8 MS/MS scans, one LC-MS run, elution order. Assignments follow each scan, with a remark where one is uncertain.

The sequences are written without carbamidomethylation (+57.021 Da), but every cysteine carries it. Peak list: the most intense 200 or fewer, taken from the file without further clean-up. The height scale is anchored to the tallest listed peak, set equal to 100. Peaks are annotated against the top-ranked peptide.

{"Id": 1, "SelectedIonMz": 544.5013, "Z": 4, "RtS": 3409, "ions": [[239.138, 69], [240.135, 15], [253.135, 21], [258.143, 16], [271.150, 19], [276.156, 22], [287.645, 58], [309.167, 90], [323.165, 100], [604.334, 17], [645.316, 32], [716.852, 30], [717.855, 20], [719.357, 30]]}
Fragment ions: 276.156 y2; 604.334 y6; 719.357 y7; 716.852 y14++; 271.150 b3; 253.135 b5++; 258.143 y2-H2O; 287.645 b6-H3PO4++; 645.316 b7-H3PO4; 323.165 b7-H3PO4++
First choice: GGRPHS(+79.97)APSSGQEKDGSALEK
Probability correct: 0.90
Modified residues: phosphorylation on S6
Calculated monoisotopic mass: 2173.9753 Da
Order not fixed by the main ion series: G1-R3, P4-H5, S6-A7, P8-K14, G16-L19, E20-K21

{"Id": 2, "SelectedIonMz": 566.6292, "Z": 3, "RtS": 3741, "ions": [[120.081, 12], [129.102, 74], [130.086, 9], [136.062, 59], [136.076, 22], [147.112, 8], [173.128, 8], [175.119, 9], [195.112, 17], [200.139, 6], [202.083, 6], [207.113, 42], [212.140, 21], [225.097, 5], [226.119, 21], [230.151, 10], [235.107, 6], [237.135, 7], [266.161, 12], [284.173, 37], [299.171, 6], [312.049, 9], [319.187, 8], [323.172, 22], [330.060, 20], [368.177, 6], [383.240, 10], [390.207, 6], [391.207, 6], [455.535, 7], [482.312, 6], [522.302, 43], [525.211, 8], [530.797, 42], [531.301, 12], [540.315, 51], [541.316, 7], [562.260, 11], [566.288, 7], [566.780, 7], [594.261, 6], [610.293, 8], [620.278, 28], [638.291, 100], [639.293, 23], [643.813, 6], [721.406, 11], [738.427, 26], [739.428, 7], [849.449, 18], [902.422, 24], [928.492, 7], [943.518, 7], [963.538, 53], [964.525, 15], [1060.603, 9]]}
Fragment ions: 147.112 y1; 284.173 y2; 383.240 y3; 482.312 y4; 738.427 y6; 963.538 y8; 1060.603 y9; 530.797 y9++; 200.139 b2; 525.211 b5; 638.291 b6; 368.177 b7++; 129.102 y1-H2O; 130.086 y1-NH3; 266.161 y2-H2O; 721.406 y6-NH3; 849.449 y7-NH3; 540.315 b6-H3PO4; 620.278 b6-H2O; 319.187 b7-H3PO4++; 610.293 a6; 195.112 int PP; 226.119 int PQ; 237.135 int VH; 323.172 int PPQ; 531.301 y9++ 13C; 541.316 b6-H3PO4 13C; 639.293 b6 13C; 739.428 y6 13C
First choice: KAS(+79.97)GTLPPQQQVVHK
Probability correct: 0.90
Other contenders: KASGT(+79.97)LPPQQQVVHK [0.10]
Modified residues: phosphorylation on S3
Calculated monoisotopic mass: 1696.8662 Da
Order not fixed by the main ion series: K1-A2, S3-T5, P8-Q9

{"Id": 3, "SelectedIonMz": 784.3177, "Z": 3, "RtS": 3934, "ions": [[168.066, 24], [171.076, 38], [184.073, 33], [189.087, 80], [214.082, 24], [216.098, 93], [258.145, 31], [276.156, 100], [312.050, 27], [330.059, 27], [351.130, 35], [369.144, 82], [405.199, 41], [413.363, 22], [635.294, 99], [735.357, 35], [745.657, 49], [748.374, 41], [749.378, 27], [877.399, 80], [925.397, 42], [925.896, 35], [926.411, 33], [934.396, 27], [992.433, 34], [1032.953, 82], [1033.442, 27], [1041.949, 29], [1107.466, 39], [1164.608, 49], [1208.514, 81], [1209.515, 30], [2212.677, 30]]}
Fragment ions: 276.156 y2; 405.199 y3; 635.294 y5; 748.374 y6; 877.399 y7; 992.433 y8; 1107.466 y9; 1208.514 y10; 189.087 b2; 258.145 y2-H2O; 925.397 y16-H3PO4++; 1032.953 y18-H3PO4++; 171.076 b2-H2O; 216.098 int SQ; 749.378 y6 13C; 925.896 y16-H3PO4++ 13C; 1209.515 y10 13C
First choice: STSQNS(+79.97)NTDKTDDELTEEEK
Probability correct: 0.70
Other contenders: STSQNSNT(+79.97)DKTDDELTEEEK [0.25]

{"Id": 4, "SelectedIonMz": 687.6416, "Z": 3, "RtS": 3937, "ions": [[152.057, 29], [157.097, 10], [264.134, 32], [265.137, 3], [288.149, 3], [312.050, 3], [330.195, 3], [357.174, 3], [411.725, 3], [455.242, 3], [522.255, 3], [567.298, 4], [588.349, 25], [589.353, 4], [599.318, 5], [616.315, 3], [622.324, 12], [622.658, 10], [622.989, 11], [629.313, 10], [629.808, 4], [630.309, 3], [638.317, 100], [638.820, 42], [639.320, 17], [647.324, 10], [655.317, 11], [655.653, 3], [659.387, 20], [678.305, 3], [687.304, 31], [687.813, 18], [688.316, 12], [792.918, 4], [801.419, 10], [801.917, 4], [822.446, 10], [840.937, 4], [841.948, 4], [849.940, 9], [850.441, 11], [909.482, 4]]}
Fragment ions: 588.349 y5; 659.387 y6; 330.195 y6++; 822.446 y7; 411.725 y7++; 909.482 y8; 455.242 y8++; 647.324 y12++; 638.317 y12-H2O++; 801.419 y15-H3PO4++; 849.940 y16-H3PO4++; 264.134 b3-H3PO4; 265.137 b3-H3PO4 13C; 589.353 y5 13C; 638.820 y12-H2O++ 13C; 639.320 y12-H2O++ 13C2; 801.917 y15-H3PO4++ 13C; 850.441 y16-H3PO4++ 13C
First choice: S(+79.97)PPPKT(+79.97)PSEASYASTRPK
Probability correct: 0.60
Other contenders: S(+79.97)PPPKTPS(+79.97)EASYASTRPK [0.30]

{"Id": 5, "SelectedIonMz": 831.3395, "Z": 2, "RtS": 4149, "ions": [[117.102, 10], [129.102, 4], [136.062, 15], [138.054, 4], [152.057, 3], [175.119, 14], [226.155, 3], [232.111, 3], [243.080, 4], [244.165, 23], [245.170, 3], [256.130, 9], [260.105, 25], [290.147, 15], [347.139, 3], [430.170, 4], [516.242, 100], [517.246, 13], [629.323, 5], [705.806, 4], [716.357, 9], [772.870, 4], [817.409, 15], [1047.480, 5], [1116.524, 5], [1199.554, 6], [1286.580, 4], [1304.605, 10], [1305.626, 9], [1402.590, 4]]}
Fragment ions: 175.119 y1; 290.147 y2; 516.242 y4; 629.323 y5; 716.357 y6; 817.409 y7; 1047.480 y9; 1402.590 y12; 260.105 b2; 347.139 b3; 1116.524 y10-H3PO4; 1304.605 y12-H3PO4; 430.170 b4-H2O; 232.111 a2; 517.246 y4 13C
First choice: VCSTS(+79.97)TETSIPEDR
Probability correct: 0.80
Other contenders: VCST(+79.97)STETSIPEDR [0.10]

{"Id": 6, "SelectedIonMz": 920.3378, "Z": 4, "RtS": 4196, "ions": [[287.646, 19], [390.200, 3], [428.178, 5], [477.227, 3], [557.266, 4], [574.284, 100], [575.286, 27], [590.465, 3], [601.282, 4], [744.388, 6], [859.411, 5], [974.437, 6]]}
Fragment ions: 390.200 y3; 477.227 y4; 574.284 y5; 287.646 y5++; 744.388 y7; 859.411 y8; 974.437 y9; 601.282 b5; 557.266 y5-NH3; 428.178 int PSNE; 575.286 y5 13C
First choice: EKDLDES(+79.97)DDM(+15.99)TENEDHDEM(+15.99)ANEDDGIPSNEK
Probability correct: 0.40
Other contenders: EKDLDESDDM(+15.99)T(+79.97)ENEDHDEM(+15.99)ANEDDGIPSNEK [0.20]; anything else [0.40]

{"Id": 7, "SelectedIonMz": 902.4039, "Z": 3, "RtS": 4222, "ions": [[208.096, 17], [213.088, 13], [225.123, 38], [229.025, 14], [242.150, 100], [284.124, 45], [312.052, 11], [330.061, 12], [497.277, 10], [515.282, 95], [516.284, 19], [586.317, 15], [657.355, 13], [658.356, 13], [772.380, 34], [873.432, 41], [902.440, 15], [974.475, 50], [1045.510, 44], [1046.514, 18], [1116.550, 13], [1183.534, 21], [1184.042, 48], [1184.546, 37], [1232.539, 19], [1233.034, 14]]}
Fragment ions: 515.282 y5; 586.317 y6; 657.355 y7; 772.380 y8; 873.432 y9; 974.475 y10; 1045.510 y11; 1116.550 y12; 1232.539 y26++; 242.150 b2; 497.277 y5-H2O; 1183.534 y26-H3PO4++; 225.123 b2-NH3; 213.088 int PD; 284.124 int PDA; 516.284 y5 13C; 1046.514 y11 13C; 1184.042 y26-H3PO4++ 13C; 1184.546 y26-H3PO4++ 13C2; 1233.034 y26++ 13C
First choice: LQPDAPS(+79.97)GEKGDGDAAAATTDAAPAAEK
Probability correct: 0.90
Modified residues: phosphorylation on S7
Calculated monoisotopic mass: 2704.1865 Da
Order not fixed by the main ion series: L1-Q2, P3-A16, P24-K28

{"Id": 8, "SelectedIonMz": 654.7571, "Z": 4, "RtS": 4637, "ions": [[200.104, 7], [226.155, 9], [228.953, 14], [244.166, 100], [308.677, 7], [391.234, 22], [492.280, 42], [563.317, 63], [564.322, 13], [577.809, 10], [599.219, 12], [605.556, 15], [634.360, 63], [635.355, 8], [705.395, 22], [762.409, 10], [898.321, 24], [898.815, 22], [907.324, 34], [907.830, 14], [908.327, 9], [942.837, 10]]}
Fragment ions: 244.166 y2; 391.234 y3; 492.280 y4; 563.317 y5; 634.360 y6; 705.395 y7; 762.409 y8; 226.155 y2-H2O; 308.677 y6-H2O++; 907.324 b16-H3PO4++; 942.837 b17-H3PO4++; 200.104 int GAA; 564.322 y5 13C; 907.830 b16-H3PO4++ 13C; 908.327 b16-H3PO4++ 13C2
First choice: (+42.01)-S(+79.97)DDHHDDEHFHTGDSGAAATFPK
Probability correct: 0.35
Other contenders: (+42.01)-SDDHHDDEHFHTGDS(+79.97)GAAATFPK [0.25]; (+42.01)-SDDHHDDEHFHT(+79.97)GDSGAAATFPK [0.25]

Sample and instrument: Sample organism: Caenorhabditis elegans. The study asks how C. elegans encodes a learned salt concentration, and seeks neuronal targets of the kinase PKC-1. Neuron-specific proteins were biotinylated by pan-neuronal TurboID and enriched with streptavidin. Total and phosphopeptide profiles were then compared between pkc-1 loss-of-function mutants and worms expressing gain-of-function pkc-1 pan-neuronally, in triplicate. Recorded for this sample: material: whole animals, neuronal proteins labelled by TurboID; genotype: pkc-1(nj3) loss of function; pan-neuronal TurboID; time: young adult; extract: streptavidin-enriched proteins, phosphopeptides. Protease for the digest: trypsin. Measured on Q Exactive HF (HCD).